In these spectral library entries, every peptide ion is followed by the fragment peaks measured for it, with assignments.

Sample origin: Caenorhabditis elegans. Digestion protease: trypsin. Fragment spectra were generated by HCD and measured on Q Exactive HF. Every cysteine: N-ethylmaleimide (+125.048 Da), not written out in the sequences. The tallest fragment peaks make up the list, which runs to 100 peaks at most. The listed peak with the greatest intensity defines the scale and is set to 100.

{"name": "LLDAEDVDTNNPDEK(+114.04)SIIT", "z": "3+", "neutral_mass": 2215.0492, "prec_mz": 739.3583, "peaks": {"159.076": [7.10, "internal DA-CO"], "159.092": 6.01, "173.128": [9.78, "internal SI-CO"], "187.071": [15.72, "internal DA"], "187.108": [6.92, "internal DV-CO"], "199.181": [100.00, "a2"], "201.087": [5.09, "internal AE"], "201.124": [10.41, "internal SI"], "213.087": [9.32, "internal PD"], "215.103": [4.76, "internal DV"], "215.139": [19.43, "y2-H2O"], "216.098": [5.29, "internal TN"], "217.082": [5.73, "internal DT"], "227.175": [49.85, "b2"], "229.093": [6.41, "internal NN"], "229.118": [7.70, "internal LD"], "233.150": [68.46, "y2"], "244.129": 12.15, "245.077": [5.96, "internal ED"], "271.154": 5.40, "300.155": [9.74, "internal LDA"], "312.168": [6.42, "internal K(+114.04)S-H2O"], "313.114": 4.64, "314.171": 4.25, "316.114": [23.61, "internal DAE"], "330.178": [8.64, "internal K(+114.04)S"], "342.130": [7.81, "internal PDE"], "342.202": [42.97, "b3"], "359.157": 5.14, "372.188": [5.16, "internal EK(+114.04)"], "378.698": 6.88, "385.244": [6.76, "a4"], "413.130": 4.50, "413.240": [16.17, "b4"], "415.182": [5.23, "internal AEDV"], "425.252": [7.47, "internal K(+114.04)SI-H2O"], "429.198": [19.90, "internal LDAE"], "431.142": [28.76, "internal DAED"], "435.240": 6.40, "440.251": 5.03, "443.262": [11.93, "internal K(+114.04)SI"], "445.167": [8.01, "internal DTNN"], "471.257": 6.98, "502.214": 4.64, "514.287": [4.87, "a5"], "530.209": 18.99, "542.283": [14.42, "b5"], "544.226": 10.11, "556.344": [7.84, "internal K(+114.04)SII"], "584.268": [24.54, "internal PDEK(+114.04)"], "625.286": 4.34, "636.264": 4.34, "639.298": [9.65, "b6-H2O"], "643.293": 16.48, "645.237": 5.32, "652.330": 5.04, "653.289": 26.20, "657.308": [31.59, "b6"], "659.262": 4.92, "671.299": [30.93, "internal PDEK(+114.04)S"], "679.476": 7.57, "698.309": 5.39, "722.481": 9.62, "746.285": 5.25, "749.348": 7.20, "756.380": [32.62, "b7"], "766.372": 31.42, "767.386": 8.16, "784.383": [39.40, "internal PDEK(+114.04)SI"], "785.397": 11.25, "814.328": 4.33, "859.351": 4.91, "869.472": 5.56, "871.406": [18.66, "b8"], "879.462": 6.37, "880.415": 4.60, "897.467": 34.23, "918.407": 6.26, "921.437": 4.38, "926.916": [7.31, "b16-H2O++"], "927.413": [11.57, "b16-NH3++"], "936.427": 4.73, "954.438": [5.81, "b9-H2O"], "957.343": 6.81, "972.450": [10.25, "b9"], "974.363": 7.84, "1016.525": [15.56, "y8"], "1068.495": [5.88, "b10-H2O"], "1080.427": 6.60, "1086.498": [13.11, "b10"], "1097.448": 7.83, "1115.467": 4.78, "1182.525": [5.46, "b11-H2O"], "1183.518": [14.14, "b11-NH3"], "1193.505": 4.35, "1200.539": [21.83, "b11"], "1210.539": 4.64, "1524.643": [4.33, "b14-NH3"], "1541.661": [8.22, "b14"], "1626.659": 5.19}}
Match confidence: secure

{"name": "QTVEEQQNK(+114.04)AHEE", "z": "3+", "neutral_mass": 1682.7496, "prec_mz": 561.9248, "peaks": {"129.066": 31.69, "129.102": 40.97, "130.050": [24.22, "y1-H2O"], "136.076": 16.14, "140.070": 42.58, "148.061": [16.88, "y1"], "155.082": 10.87, "173.129": [19.85, "internal TV-CO"], "175.119": 13.95, "184.108": 16.81, "185.092": 44.97, "201.123": [29.00, "internal TV"], "203.103": 16.24, "209.103": [35.77, "internal AH"], "212.055": 15.52, "212.103": [39.40, "b2-H2O"], "213.087": [30.44, "b2-NH3"], "229.118": [40.89, "internal VE"], "230.114": [20.03, "b2"], "231.098": 28.74, "240.098": [37.60, "internal EQ-H2O"], "241.082": 32.45, "244.093": 19.81, "244.166": 11.28, "257.124": [6.46, "internal QQ"], "258.108": [22.78, "internal EQ"], "258.145": 10.54, "259.093": [70.36, "y2-H2O"], "266.150": 31.71, "276.156": 16.43, "277.104": [16.47, "y2"], "284.160": 13.00, "293.161": 14.17, "294.145": 32.47, "304.096": 14.78, "311.172": [27.05, "b3-H2O"], "312.156": [19.40, "b3-NH3"], "338.146": [13.45, "internal AHE"], "351.131": 11.52, "357.189": [15.66, "internal NK(+114.04)"], "358.689": 9.36, "364.172": [12.98, "y5++"], "369.141": 22.11, "414.162": [72.41, "y3"], "421.194": [17.04, "y6++"], "440.215": [41.14, "b4-H2O"], "441.196": [13.15, "b4-NH3"], "448.200": 13.43, "449.362": 6.88, "459.190": 10.48, "459.220": 6.40, "467.188": [12.31, "y4-H2O"], "476.218": [12.63, "y7-H2O++"], "476.712": [13.28, "y7-NH3++"], "485.199": [100.00, "y4"], "485.556": [7.20, "y11+++"], "489.089": 7.03, "511.498": 26.44, "512.243": 14.32, "512.565": 12.49, "517.107": 11.80, "517.908": 13.02, "518.241": 14.43, "520.510": 25.02, "529.520": 28.47, "529.719": 10.33, "531.242": 13.95, "531.734": 15.38, "538.532": 13.61, "540.246": [23.43, "y8-H2O++"], "540.739": [25.07, "y8-NH3++"], "544.245": 14.48, "549.252": [13.22, "y8++"], "550.249": 18.12, "555.921": [16.46, "parent-H2O+++"], "556.255": [26.17, "parent-H2O+++ iso1"], "569.256": [50.63, "b5-H2O"], "586.283": 26.93, "587.745": 6.52, "596.256": 22.95, "604.767": [27.29, "y9-H2O++"], "613.773": [14.50, "y9++"], "621.275": 6.57, "660.281": 17.25, "660.777": 21.22, "669.287": [24.43, "y10-H2O++"], "678.296": [26.00, "y10++"], "694.328": 11.98, "697.317": [34.33, "b6-H2O"], "710.317": [6.81, "y5-NH3"], "716.370": 37.16, "723.294": 36.47, "727.336": [60.79, "y5"], "727.827": [12.52, "y11++"], "824.354": [17.76, "y6-NH3"], "825.370": [17.86, "b7-H2O"], "841.380": [85.99, "y6"], "952.416": [34.08, "y7-NH3"], "956.442": 12.90, "969.437": [33.57, "y7"]}}
Match confidence: secure

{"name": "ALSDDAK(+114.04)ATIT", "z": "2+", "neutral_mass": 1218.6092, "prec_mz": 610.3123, "peaks": {"85.085": 1.85, "86.097": [100.00, "immonium L/I"], "87.045": 2.46, "87.056": 3.05, "88.040": [2.15, "immonium D"], "89.060": 1.60, "101.071": 3.22, "102.055": [8.74, "y1-H2O"], "110.072": 4.05, "115.050": 2.94, "115.087": 2.10, "116.071": 3.53, "120.066": [20.06, "y1"], "120.081": 7.93, "126.055": 1.63, "129.066": 2.01, "129.102": 12.04, "130.050": 2.68, "132.102": 2.00, "133.061": 2.80, "133.086": 1.81, "136.076": 9.14, "138.055": 1.69, "141.102": 3.69, "143.118": 3.44, "147.076": 2.49, "147.113": 3.17, "148.060": 2.54, "151.097": 2.82, "155.082": [1.71, "internal AT-H2O"], "157.134": [72.95, "a2"], "169.134": 1.99, "171.113": 2.15, "173.092": [1.98, "internal AT"], "173.129": [3.67, "internal LS-CO"], "184.073": 1.76, "185.129": [35.60, "b2"], "185.165": 2.08, "187.071": [2.04, "internal DA"], "187.108": 1.93, "187.144": 10.13, "189.087": 1.81, "193.097": 2.37, "197.128": 2.23, "201.124": [7.65, "internal LS"], "202.082": 4.11, "203.066": [2.07, "internal SD"], "203.103": 2.42, "204.134": 1.92, "213.087": 3.14, "215.139": [9.01, "y2-H2O"], "216.098": 2.68, "217.082": 2.09, "226.155": 1.68, "229.118": 2.45, "230.113": 5.97, "231.098": 3.06, "233.150": [13.09, "y2"], "239.095": 2.14, "254.150": [1.65, "b3-H2O"], "261.156": 4.83, "268.166": 2.98, "271.140": 2.50, "272.160": [4.99, "b3"], "299.062": 1.61, "314.182": [5.23, "internal AK(+114.04)"], "318.093": [3.38, "internal SDD"], "355.070": 7.51, "362.203": 2.22, "372.260": 1.80, "389.131": [2.15, "internal SDDA"], "397.220": [2.39, "internal K(+114.04)AT-H2O"], "406.157": 1.77, "415.230": [6.93, "internal K(+114.04)AT"], "429.209": [1.61, "internal DAK(+114.04)"], "460.167": 1.79, "484.204": [1.93, "b5-H2O"], "485.237": [2.61, "b9-H2O++"], "486.270": [2.71, "internal AK(+114.04)AT"], "500.246": [2.71, "internal DAK(+114.04)A"], "502.215": [2.11, "b5"], "510.304": 2.08, "528.314": [4.45, "internal K(+114.04)ATI"], "544.237": [2.07, "internal DDAK(+114.04)"], "573.253": [2.88, "b6"], "631.270": 7.29, "647.371": [1.84, "y5"], "700.342": 3.66, "702.305": 7.07, "744.353": 2.25, "785.341": 6.31, "803.353": 9.39, "815.386": [4.95, "b7"], "886.428": [4.16, "b8"], "898.427": 7.86, "916.437": 10.00, "969.465": [10.25, "b9-H2O"], "987.475": [10.02, "b9"], "1017.487": [2.49, "y9-H2O"], "1035.497": [3.56, "y9"]}}
Match confidence: secure

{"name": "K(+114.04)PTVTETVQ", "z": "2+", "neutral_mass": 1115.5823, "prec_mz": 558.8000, "peaks": {"84.045": [10.82, "immonium E-H2O"], "84.081": 34.01, "86.097": 17.82, "87.045": 1.61, "87.056": 3.59, "88.040": 1.40, "97.199": 1.37, "101.071": [5.69, "immonium Q"], "102.055": [6.89, "immonium E"], "110.072": 2.92, "115.022": 1.48, "115.051": 2.89, "115.087": 1.52, "116.071": 2.87, "120.081": 3.04, "129.066": [1.33, "y1-H2O"], "129.102": 13.05, "130.050": [39.58, "y1-NH3"], "130.087": 1.47, "133.061": 1.70, "136.076": 5.41, "141.102": 3.91, "143.118": 3.40, "147.076": [100.00, "y1"], "147.113": 3.84, "148.060": 1.47, "155.081": 1.91, "157.134": 2.03, "158.027": 2.40, "159.076": 1.87, "160.043": 1.73, "169.097": 2.03, "171.113": 1.68, "171.149": 1.32, "173.092": 2.34, "173.129": [3.26, "internal TV-CO"], "175.119": 2.16, "184.074": 1.63, "185.128": 3.20, "186.124": 1.45, "187.108": 3.21, "197.128": 1.40, "201.087": 2.22, "201.123": [4.13, "internal TV"], "203.103": [3.29, "internal TE-CO"], "204.134": 5.39, "213.087": [2.04, "internal TE-H2O"], "215.139": 2.14, "217.082": 1.39, "226.155": 1.83, "227.103": 1.43, "228.069": 5.09, "229.118": [2.72, "y2-NH3"], "231.098": [3.56, "internal TE"], "240.134": 1.33, "243.134": 2.21, "243.145": 2.04, "244.093": 1.47, "244.129": 4.37, "244.165": 3.59, "245.113": 14.37, "246.145": [13.35, "y2"], "249.160": 1.74, "261.156": 15.22, "271.140": 3.22, "314.135": 1.75, "314.169": 1.65, "315.203": 1.40, "319.078": 2.87, "319.161": 1.42, "323.170": [1.64, "b2-NH3"], "340.198": [3.34, "b2"], "347.192": [1.43, "y3"], "356.229": 1.36, "359.071": 1.45, "374.240": 11.68, "375.036": 5.46, "399.002": 2.61, "413.203": 1.46, "427.225": [5.86, "b7-H2O++"], "436.228": [1.76, "b7++"], "441.246": [2.40, "b3"], "462.761": 2.38, "504.278": 1.76, "509.733": 1.86, "522.304": [1.66, "b4-H2O"], "540.314": [7.69, "b4"], "611.306": 2.03, "641.363": [4.09, "b5"], "752.394": [2.15, "b6-H2O"], "770.405": [6.91, "b6"], "780.428": 2.35, "800.446": 1.87, "843.488": 2.99, "853.442": [13.00, "b7-H2O"], "870.479": 1.81, "871.453": [14.25, "b7"], "942.526": [1.94, "a8"], "952.511": [8.29, "b8-H2O"], "970.522": [12.37, "b8"]}}
Match confidence: secure

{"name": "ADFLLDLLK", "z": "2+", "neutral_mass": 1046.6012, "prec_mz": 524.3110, "peaks": {"84.081": [4.51, "immonium K-NH3"], "86.097": [31.62, "immonium L/I"], "88.040": [1.54, "immonium D"], "89.060": 1.69, "110.072": 1.18, "115.087": 4.16, "116.071": 1.33, "120.045": 1.97, "120.081": [100.00, "immonium F"], "121.065": 1.46, "129.102": [5.47, "y1-H2O"], "130.086": [4.71, "y1-NH3"], "132.102": 1.22, "136.076": 1.46, "138.091": 1.27, "141.066": 23.23, "147.113": [12.43, "y1"], "159.076": [21.11, "a2"], "183.077": 1.22, "184.073": 2.61, "185.117": 1.48, "187.071": [23.68, "b2"], "199.181": [2.33, "internal LL-CO"], "201.123": [2.02, "internal LD-CO"], "211.144": 2.52, "227.175": [2.85, "internal LL"], "229.118": [4.97, "internal LD"], "229.155": 2.06, "233.165": [18.20, "internal FL-CO"], "235.108": [7.86, "internal DF-CO"], "242.186": [1.61, "y2-H2O"], "260.197": [10.10, "y2"], "261.160": [8.44, "internal FL"], "263.103": [3.68, "internal DF"], "268.166": 1.44, "286.176": 2.10, "288.134": 5.90, "296.160": 1.17, "306.145": [2.10, "a3"], "314.207": 1.11, "316.129": [1.66, "b3-H2O"], "334.140": [13.76, "b3"], "342.202": [19.86, "internal LLD"], "373.281": [9.38, "y3"], "374.244": [1.57, "internal FLL"], "376.187": [3.49, "internal DFL"], "401.218": 5.39, "419.229": [1.77, "a4"], "427.291": 3.15, "431.276": [1.23, "y7++"], "447.224": [1.22, "b4"], "455.287": [6.79, "internal LLDL"], "488.308": [12.49, "y4"], "489.271": [6.52, "internal DFLL"], "493.782": 1.25, "540.375": 1.06, "568.371": 1.54, "574.361": 1.67, "601.392": [42.16, "y5"], "602.354": 2.34, "604.298": 1.15, "714.476": [24.88, "y6"], "717.382": 1.15, "861.545": [16.81, "y7"], "976.571": [4.68, "y8"]}}
Match confidence: probable